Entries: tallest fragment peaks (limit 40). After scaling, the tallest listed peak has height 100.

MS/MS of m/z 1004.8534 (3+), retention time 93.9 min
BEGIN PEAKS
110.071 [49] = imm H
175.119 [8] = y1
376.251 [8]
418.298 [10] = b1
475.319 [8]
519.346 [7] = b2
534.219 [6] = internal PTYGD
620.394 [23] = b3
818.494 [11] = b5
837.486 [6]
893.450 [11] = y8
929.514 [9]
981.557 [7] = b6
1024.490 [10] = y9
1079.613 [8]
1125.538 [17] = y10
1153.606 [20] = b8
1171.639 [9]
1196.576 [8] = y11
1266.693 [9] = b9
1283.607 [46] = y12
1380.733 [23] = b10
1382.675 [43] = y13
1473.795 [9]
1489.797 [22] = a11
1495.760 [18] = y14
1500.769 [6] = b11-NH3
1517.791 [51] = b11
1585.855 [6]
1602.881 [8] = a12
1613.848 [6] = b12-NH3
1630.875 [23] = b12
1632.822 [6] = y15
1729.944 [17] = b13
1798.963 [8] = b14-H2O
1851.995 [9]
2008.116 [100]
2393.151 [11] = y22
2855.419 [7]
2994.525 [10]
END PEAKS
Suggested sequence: [TMTpro]-LTTPTYGDLNHLVSATMSGVTTC[Carbamidomethyl]LR
Certainty: 0.99
PTMs: a TMTpro tag on the N-terminus and carbamidomethylation on C23
Bond coverage: 16 of 24
Measured neutral mass: 3011.538 Da
Residues the ladder does not order: P4-T5, G7-D8, S18-L24

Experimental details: The specimen is from Rattus norvegicus. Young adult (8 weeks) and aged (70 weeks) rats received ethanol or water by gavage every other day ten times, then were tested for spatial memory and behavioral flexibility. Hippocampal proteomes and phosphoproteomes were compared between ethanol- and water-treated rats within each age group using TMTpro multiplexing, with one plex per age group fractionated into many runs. Experimental condition: material: hippocampus; time: young adult (8 weeks old at start); tmt mix: ethanol gavage and water gavage rats; fraction: 20. The enzyme used for digestion was trypsin. Mass spectrometer: Q Exactive HF.